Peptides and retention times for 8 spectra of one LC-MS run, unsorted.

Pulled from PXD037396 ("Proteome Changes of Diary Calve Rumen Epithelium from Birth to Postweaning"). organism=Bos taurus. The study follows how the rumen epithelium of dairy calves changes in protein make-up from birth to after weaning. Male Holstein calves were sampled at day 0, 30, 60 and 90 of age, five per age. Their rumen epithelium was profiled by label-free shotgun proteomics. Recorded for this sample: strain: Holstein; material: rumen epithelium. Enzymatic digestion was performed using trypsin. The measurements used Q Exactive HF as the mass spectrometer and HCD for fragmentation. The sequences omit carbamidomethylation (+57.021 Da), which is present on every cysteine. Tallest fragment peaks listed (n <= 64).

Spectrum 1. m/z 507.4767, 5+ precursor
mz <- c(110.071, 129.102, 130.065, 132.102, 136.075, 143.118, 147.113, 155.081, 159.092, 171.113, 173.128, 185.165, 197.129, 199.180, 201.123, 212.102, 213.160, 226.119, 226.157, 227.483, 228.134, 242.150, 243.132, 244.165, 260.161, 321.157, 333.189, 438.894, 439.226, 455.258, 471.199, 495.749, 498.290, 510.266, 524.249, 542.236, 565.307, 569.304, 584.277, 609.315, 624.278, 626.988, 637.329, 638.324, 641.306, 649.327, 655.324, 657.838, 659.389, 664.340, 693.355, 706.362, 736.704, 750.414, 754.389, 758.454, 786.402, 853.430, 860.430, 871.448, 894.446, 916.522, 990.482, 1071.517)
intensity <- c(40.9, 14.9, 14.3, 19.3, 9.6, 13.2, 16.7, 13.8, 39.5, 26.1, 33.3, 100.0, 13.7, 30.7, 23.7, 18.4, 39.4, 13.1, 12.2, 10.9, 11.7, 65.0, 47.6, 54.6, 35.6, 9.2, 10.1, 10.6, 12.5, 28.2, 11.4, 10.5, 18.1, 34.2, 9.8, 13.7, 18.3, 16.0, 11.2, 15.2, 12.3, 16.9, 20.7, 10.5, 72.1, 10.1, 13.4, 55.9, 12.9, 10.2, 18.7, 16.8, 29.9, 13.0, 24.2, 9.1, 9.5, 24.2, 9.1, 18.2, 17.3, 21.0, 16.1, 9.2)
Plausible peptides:
* VLLSLEHGLWAPNLHFHNPNPK - firm
Peak assignments: {"H immonium": 110.071, "y1-H2O": 129.102, "internal GL-CO": 143.118, "y1": 147.113, "W immonium": 159.092, "internal GL": 171.113, "internal LS-CO": 173.128, "a2": 185.165, "internal LS": 201.123, "internal PN": 212.102, "b2": 213.160, "y4²⁺": 228.134, "internal LE": 243.132, "y2": 244.165, "y11³⁺": 438.894, "y11³⁺ isotope": 439.226, "y4": 455.258, "y8²⁺": 495.749, "y5": 569.304, "y10²⁺": 609.315, "y16³⁺": 626.988, "y11-NH3²⁺": 649.327, "y11²⁺": 657.838, "y12²⁺": 693.355, "y6": 706.362, "y19³⁺": 736.704, "y13²⁺": 786.402, "y7": 853.430, "y15²⁺": 871.448, "y8": 990.482}
Recorded at 46.7 min

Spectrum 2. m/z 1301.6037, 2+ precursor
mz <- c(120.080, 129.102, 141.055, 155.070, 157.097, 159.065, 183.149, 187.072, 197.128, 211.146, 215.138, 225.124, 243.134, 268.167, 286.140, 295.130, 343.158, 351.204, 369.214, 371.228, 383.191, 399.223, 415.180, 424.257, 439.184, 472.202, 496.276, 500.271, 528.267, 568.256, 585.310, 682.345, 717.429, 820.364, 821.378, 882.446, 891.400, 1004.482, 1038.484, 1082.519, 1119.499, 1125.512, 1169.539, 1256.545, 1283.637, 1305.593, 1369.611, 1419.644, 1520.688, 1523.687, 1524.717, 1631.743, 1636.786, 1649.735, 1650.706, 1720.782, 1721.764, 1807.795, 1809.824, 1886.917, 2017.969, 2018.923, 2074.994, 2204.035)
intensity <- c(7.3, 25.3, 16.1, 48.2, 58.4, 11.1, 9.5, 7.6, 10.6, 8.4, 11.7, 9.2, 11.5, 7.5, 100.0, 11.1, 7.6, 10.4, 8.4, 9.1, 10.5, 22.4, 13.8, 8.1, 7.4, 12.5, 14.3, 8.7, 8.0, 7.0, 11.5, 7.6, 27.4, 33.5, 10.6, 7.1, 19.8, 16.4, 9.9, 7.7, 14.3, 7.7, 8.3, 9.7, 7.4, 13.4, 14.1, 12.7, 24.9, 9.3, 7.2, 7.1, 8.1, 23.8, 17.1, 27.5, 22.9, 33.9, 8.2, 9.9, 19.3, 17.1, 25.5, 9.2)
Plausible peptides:
* GVEIEGPLSAETNWDIAHMISGFE - firm
Peak assignments: {"F immonium": 120.080, "a2": 129.102, "b2": 157.097, "internal PL-CO": 183.149, "internal EG": 187.072, "internal PL": 211.146, "internal EI-CO": 215.138, "internal EI-H2O": 225.124, "internal EI": 243.134, "internal GPL": 268.167, "b3": 286.140, "y2": 295.130, "internal PLSA": 369.214, "a4": 371.228, "b4": 399.223, "y4": 439.184, "a5": 500.271, "b5": 528.267, "b7": 682.345, "y7": 820.364, "b9": 882.446, "y8": 891.400, "y9": 1004.482, "b11": 1082.519, "y10": 1119.499, "y11": 1305.593, "y12": 1419.644, "y13": 1520.688, "y14-H2O": 1631.743, "y14": 1649.735, "y15": 1720.782, "y16": 1807.795, "y18": 2017.969, "y19": 2074.994, "y20": 2204.035}
Recorded at 54.9 min

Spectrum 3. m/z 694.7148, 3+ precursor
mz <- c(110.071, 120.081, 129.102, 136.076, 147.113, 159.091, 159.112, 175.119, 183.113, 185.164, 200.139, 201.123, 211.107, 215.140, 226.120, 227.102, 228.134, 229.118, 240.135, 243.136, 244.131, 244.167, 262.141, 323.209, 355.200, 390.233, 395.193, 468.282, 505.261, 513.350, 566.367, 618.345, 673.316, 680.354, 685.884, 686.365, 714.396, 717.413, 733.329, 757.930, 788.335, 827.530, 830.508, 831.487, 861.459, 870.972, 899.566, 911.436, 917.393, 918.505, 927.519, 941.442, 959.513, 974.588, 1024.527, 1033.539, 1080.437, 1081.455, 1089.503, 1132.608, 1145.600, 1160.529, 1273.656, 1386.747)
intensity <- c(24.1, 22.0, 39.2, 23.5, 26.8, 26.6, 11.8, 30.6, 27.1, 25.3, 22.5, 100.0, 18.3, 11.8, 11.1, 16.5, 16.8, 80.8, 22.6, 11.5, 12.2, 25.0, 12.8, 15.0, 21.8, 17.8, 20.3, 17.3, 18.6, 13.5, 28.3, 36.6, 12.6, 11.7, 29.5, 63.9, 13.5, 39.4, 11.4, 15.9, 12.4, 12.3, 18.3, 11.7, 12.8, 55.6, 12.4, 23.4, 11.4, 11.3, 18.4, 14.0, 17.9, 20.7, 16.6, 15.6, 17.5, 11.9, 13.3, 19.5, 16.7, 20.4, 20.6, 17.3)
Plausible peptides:
* EVLPEKIQDAEIVLDKDK - firm
Peak assignments: {"y1-H2O": 129.102, "y1": 147.113, "a2": 201.123, "b2-H2O": 211.107, "b2": 229.118, "y2-H2O": 244.131, "y2": 262.141, "internal PEK": 355.200, "y3": 390.233, "internal LPEK": 468.282, "y4": 505.261, "y5": 618.345, "y6": 717.413, "y13²⁺": 757.930, "y7": 830.508, "y15²⁺": 870.972, "y16-H2O²⁺": 918.505, "y16²⁺": 927.519, "b17-H2O²⁺": 959.513, "y10": 1145.600, "y11": 1273.656, "y12": 1386.747}
Recorded at 40.4 min

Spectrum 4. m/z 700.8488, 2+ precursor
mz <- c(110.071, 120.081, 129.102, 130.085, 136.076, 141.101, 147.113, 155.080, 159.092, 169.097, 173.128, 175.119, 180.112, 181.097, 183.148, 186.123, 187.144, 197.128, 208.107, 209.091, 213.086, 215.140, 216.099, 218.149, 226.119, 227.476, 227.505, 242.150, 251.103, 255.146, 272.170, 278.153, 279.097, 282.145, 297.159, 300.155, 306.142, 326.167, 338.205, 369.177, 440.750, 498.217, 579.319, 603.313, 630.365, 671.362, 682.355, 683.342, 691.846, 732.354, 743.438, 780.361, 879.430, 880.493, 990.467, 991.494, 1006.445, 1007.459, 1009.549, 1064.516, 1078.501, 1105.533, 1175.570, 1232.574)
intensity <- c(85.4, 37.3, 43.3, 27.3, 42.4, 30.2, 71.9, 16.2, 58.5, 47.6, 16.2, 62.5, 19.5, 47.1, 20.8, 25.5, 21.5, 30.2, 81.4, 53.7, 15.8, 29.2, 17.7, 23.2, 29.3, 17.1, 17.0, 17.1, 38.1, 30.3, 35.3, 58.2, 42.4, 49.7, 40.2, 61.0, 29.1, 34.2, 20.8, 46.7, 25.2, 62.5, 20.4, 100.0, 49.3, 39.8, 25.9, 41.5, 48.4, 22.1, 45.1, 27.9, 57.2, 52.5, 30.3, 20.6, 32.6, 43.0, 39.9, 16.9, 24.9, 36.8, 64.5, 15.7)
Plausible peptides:
* QPPAQFEPLDMK - firm
Peak assignments: {"F immonium": 120.081, "y1-H2O": 129.102, "y1-NH3": 130.085, "y1": 147.113, "b2-H2O": 208.107, "b2-NH3": 209.091, "b2": 226.119, "y2": 278.153, "b3-NH3": 306.142, "y5": 603.313, "prec-H2O²⁺": 691.846, "y6": 732.354, "b7-H2O": 780.361, "y7": 879.430, "y8-NH3": 990.467, "b9-NH3": 991.494, "b10-H2O": 1105.533, "y10": 1175.570}
Recorded at 37.9 min

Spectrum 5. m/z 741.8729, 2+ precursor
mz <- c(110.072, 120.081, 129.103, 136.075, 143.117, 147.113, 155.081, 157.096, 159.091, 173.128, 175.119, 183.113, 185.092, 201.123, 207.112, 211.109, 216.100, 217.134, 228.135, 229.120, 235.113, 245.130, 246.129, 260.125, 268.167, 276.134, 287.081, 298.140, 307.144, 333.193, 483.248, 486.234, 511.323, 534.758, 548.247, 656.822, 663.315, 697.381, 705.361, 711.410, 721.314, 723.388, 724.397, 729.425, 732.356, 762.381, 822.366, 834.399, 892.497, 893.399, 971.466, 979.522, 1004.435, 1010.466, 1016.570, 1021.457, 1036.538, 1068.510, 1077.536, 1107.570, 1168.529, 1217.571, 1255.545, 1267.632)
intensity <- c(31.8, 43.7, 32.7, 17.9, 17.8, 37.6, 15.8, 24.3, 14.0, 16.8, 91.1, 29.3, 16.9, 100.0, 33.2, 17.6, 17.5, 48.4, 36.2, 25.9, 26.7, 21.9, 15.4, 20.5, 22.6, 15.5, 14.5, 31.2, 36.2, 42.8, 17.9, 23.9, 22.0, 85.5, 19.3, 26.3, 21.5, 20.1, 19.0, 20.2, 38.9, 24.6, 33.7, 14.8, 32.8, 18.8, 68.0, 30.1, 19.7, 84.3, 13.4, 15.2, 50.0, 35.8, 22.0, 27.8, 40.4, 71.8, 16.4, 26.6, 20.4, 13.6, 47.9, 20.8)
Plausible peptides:
* GLPFPHEAVEVCK - firm
Peak assignments: {"H immonium": 110.072, "F immonium": 120.081, "y1-H2O": 129.103, "a2": 143.117, "y1": 147.113, "b3": 268.167, "y2": 307.144, "y8²⁺": 486.234, "y9²⁺": 534.758, "y11²⁺": 656.822, "internal PHEAVE": 663.315, "y6": 705.361, "y7": 834.399, "y8": 971.466, "y9": 1068.510, "b10": 1077.536}
Probable second peptide in the scan: EVSFQATGESDWK [z=2] - b2 229.120, y2 333.193, y6 721.314, y7 822.366, y8 893.399, y9 1021.457, y10 1168.529
Recorded at 33.0 min

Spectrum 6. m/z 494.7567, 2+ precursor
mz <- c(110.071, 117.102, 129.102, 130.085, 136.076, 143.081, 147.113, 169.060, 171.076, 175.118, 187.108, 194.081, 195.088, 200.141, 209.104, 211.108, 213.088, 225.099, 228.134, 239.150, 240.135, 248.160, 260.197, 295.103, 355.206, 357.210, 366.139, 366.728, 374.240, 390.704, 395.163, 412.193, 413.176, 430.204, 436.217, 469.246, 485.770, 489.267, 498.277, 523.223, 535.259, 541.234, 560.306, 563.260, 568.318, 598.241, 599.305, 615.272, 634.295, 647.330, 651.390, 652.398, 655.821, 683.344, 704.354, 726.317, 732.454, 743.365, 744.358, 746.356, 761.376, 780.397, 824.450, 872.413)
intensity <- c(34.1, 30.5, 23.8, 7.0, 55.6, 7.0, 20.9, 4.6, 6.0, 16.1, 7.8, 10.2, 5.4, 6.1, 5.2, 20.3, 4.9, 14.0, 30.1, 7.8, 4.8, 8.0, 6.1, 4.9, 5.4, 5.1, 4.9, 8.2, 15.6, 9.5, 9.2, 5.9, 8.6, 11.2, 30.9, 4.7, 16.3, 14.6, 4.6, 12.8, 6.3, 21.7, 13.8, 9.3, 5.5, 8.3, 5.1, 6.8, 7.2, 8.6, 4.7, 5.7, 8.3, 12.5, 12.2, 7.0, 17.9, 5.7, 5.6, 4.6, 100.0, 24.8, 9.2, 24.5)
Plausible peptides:
* VQGGSADNLK - firm
Peak assignments: {"y1-H2O": 129.102, "y1-NH3": 130.085, "y1": 147.113, "a2": 200.141, "b2-NH3": 211.108, "b2": 228.134, "y2": 260.197, "y3-NH3": 357.210, "y3": 374.240, "y9-H2O²⁺": 436.217, "y4": 489.267, "y5": 560.306, "b7-NH3": 598.241, "b7": 615.272, "y6": 647.330, "y7": 704.354, "y8-H2O": 743.365, "y8-NH3": 744.358, "y8": 761.376, "y9-NH3": 872.413}
Recorded at 8.5 min

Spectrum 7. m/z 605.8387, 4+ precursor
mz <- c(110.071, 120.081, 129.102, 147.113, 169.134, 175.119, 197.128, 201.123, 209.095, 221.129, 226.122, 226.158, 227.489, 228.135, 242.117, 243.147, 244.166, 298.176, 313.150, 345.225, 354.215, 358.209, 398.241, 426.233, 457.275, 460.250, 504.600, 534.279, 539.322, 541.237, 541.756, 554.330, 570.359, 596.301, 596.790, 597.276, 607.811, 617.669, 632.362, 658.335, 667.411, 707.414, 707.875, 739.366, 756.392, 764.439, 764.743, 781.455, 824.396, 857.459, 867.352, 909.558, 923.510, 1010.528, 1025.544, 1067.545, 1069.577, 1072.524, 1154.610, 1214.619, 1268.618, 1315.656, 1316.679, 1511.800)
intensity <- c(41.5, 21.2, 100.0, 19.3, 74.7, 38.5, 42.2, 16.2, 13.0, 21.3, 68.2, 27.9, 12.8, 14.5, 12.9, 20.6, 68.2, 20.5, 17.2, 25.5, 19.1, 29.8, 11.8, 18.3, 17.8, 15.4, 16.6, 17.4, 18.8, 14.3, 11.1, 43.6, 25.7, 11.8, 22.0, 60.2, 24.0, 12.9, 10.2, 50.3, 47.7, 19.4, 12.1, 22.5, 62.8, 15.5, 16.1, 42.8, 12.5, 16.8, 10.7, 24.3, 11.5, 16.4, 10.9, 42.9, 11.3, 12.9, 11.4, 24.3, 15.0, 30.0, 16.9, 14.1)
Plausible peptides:
* KPGSALLNKPVTFGSSEHLVNPK - firm
Peak assignments: {"H immonium": 110.071, "F immonium": 120.081, "y1-H2O": 129.102, "y1": 147.113, "internal PV-CO": 169.134, "internal PV": 197.128, "internal VT": 201.123, "b5²⁺": 221.129, "b2": 226.158, "internal LN": 228.135, "internal NK": 243.147, "y2": 244.166, "internal PVT": 298.176, "internal PGSA": 313.150, "y6²⁺": 354.215, "y3": 358.209, "internal PGSAL": 426.233, "y4": 457.275, "y14³⁺": 504.600, "y10²⁺": 534.279, "internal PGSALL": 539.322, "b6": 554.330, "y5": 570.359, "y11²⁺": 607.811, "b18³⁺": 617.669, "y12²⁺": 658.335, "b7": 667.411, "y6": 707.414, "y13²⁺": 707.875, "y14²⁺": 756.392, "b8-NH3": 764.439, "y22³⁺": 764.743, "b8": 781.455, "b17²⁺": 857.459, "b9": 909.558, "y8": 923.510, "y9": 1010.528, "y10": 1067.545, "y20²⁺": 1069.577, "y11": 1214.619, "y12": 1315.656, "y14": 1511.800}
Recorded at 29.3 min

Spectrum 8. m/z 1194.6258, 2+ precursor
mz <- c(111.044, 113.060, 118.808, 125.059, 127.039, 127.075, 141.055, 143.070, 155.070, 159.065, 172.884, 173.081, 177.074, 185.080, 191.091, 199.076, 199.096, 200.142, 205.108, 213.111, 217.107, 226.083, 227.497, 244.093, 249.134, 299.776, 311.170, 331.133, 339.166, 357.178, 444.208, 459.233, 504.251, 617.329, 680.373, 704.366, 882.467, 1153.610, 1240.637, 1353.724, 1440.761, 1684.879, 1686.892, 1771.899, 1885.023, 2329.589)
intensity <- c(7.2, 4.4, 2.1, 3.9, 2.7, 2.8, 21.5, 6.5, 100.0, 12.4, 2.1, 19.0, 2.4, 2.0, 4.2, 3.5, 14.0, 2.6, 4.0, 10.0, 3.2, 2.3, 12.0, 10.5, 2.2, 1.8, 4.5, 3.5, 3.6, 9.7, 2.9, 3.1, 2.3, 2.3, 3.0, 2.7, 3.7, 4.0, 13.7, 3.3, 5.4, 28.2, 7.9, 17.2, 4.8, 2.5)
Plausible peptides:
* ENIFLSPFSISSALAMTYLGAR - good
Peak assignments: {"b2-H2O": 226.083, "b2": 244.093, "b3-H2O": 339.166, "b3": 357.178, "b4": 504.251, "b5": 617.329, "y6": 680.373, "b6": 704.366, "y8": 882.467, "y11": 1153.610, "y12": 1240.637, "y13": 1353.724, "y14": 1440.761, "y16": 1684.879, "y17": 1771.899, "y18": 1885.023}
Recorded at 55.1 min